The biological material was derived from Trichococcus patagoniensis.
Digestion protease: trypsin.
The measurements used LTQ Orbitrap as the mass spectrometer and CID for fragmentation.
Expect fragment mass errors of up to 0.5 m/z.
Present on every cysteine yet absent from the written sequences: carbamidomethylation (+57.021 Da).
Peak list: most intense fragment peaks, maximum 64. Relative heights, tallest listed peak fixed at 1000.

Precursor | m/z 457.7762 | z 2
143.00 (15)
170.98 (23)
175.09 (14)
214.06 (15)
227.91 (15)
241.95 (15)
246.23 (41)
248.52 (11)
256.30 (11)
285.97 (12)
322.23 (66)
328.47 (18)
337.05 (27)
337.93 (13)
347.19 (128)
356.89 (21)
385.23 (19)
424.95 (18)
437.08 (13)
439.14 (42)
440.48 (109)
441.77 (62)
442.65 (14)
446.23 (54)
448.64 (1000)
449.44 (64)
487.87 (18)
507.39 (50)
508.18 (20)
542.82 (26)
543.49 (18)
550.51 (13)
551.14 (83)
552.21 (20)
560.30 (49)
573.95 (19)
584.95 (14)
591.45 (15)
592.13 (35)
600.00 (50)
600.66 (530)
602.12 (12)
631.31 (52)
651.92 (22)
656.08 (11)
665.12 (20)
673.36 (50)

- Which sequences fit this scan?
  QLLNVTAR [high]

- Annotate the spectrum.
  y2 +AR: 246.23
y3 +T: 347.19
y4 +V: 446.23
y5 +N: 560.30
y6 +L: 673.36
precursor-H2O++: 448.64